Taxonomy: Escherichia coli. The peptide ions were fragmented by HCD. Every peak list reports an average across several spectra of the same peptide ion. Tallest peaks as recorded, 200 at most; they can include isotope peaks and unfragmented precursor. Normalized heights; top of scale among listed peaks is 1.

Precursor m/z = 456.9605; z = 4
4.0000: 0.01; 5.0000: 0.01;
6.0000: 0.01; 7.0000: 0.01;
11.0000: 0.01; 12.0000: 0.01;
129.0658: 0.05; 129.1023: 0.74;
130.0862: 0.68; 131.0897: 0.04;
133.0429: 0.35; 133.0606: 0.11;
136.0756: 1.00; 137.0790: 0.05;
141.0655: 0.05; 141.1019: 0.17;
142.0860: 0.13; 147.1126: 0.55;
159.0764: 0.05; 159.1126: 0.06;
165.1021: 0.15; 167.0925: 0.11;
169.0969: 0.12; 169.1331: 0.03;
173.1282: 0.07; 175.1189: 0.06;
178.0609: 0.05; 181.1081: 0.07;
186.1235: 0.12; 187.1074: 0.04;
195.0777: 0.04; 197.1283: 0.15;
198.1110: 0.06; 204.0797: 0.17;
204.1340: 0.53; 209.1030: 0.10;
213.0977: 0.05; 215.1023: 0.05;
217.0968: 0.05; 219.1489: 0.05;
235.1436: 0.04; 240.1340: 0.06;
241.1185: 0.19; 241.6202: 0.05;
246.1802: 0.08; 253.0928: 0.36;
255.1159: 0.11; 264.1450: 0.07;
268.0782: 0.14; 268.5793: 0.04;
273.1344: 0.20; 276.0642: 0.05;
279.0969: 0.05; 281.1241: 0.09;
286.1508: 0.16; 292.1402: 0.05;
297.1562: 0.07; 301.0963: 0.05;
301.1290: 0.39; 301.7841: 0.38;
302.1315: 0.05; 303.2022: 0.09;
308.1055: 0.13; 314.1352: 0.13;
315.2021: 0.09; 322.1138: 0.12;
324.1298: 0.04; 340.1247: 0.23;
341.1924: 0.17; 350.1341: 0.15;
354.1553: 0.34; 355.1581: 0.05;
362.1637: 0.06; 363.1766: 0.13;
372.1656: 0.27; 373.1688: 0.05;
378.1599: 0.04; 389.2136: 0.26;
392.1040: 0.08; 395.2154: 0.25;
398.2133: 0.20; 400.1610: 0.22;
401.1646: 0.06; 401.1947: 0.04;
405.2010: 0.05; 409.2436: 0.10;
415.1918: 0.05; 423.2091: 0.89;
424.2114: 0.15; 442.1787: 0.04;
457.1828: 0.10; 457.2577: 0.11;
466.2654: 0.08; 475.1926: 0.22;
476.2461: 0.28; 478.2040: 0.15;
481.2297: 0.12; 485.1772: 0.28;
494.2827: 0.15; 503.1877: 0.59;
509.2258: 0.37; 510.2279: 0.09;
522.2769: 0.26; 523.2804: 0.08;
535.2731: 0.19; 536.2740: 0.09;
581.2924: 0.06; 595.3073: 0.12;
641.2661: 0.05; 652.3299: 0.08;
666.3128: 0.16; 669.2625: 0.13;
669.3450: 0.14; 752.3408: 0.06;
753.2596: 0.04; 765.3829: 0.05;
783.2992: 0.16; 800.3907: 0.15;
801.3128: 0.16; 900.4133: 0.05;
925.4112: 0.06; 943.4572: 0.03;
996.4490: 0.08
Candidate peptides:
1. REHVFC[Carbamidomethyl]AC[Carbamidomethyl]VMHGHGK (99%)
Mods: carbamidomethylation on C6 and carbamidomethylation on C8; Monoisotopic mass: 1823.8130 Da; Bonds covered: 13 of 14; Protein match: Ribosome rescue factor SmrB (smrB, P0A8B2); Location: 121-135; Order taken from the database: R1-E2
Fragment matches: 147.11 is y1, 204.13 is y2, 341.19 is y3, 398.21 is y4, 535.27 is y5, 666.31 is y6, 765.38 is y7, 925.41 is y8, 996.45 is y9, 286.15 is b2, 423.21 is b3, 522.28 is b4, 669.35 is b5, 415.19 is b6^2+, 900.41 is b7, 354.16 is b8^3+, 129.10 is y1-H2O, 130.09 is y1-NH3, 186.12 is y2-H2O, 187.11 is y2-NH3, 405.20 is b3-H2O, 395.22 is a3, 494.28 is a4, 392.10 is internal-C[Carbamidomethyl]AC[Carbamidomethyl], 478.20 is internal-VFC[Carbamidomethyl]A, 133.04 is Imm-C(cam), 131.09 is y1-NH3 iso1, 424.21 is b3 iso1, 523.28 is b4 iso1, 536.27 is y5 iso1